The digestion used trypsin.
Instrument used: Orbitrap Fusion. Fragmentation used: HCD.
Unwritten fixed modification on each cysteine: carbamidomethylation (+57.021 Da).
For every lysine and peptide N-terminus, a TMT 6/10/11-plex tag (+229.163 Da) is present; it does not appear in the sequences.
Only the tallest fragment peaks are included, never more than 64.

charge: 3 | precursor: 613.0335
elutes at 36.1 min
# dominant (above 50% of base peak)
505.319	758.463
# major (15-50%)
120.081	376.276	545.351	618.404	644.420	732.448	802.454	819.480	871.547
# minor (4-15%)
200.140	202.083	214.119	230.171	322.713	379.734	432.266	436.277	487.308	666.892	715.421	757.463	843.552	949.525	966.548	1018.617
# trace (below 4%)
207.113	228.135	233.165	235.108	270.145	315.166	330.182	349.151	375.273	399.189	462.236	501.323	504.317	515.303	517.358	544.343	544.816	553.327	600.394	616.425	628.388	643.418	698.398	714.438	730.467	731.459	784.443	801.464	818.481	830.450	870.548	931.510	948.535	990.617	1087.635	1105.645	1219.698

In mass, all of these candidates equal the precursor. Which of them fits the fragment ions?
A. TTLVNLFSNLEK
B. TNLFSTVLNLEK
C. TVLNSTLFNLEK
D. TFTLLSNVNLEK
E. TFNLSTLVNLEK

The answer is A, TTLVNLFSNLEK. Matched b and y ion counts: 14 for A, 6 for B, 6 for C, 6 for D and 6 for E.

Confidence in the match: almost certain
Matched peaks: 120.081 F immonium; 200.140 NL-CO internal; 202.083 SN internal; 207.113 FS-CO internal; 214.119 VN internal; 228.135 NL internal; 230.171 cleaved tag; 235.108 FS internal; 315.166 SNL internal; 349.151 FSN internal; 376.276 y_1; 432.266 b_2; 462.236 NLFS internal; 487.308 y_2-H2O; 505.319 y_2; 517.358 a_3; 545.351 b_3; 600.394 y_3-H2O; 616.425 a_4; 618.404 y_3; 644.420 b_4; 714.438 y_4-H2O; 715.421 y_4-NH3; 730.467 a_5; 732.448 y_4; 758.463 b_5; 801.464 y_5-H2O; 802.454 y_5-NH3; 819.480 y_5; 843.552 a_6; 871.547 b_6; 948.535 y_6-H2O; 949.525 y_6-NH3; 966.548 y_6; 990.617 a_7; 1018.617 b_7; 1087.635 b_8-H2O; 1105.645 b_8; 1219.698 b_9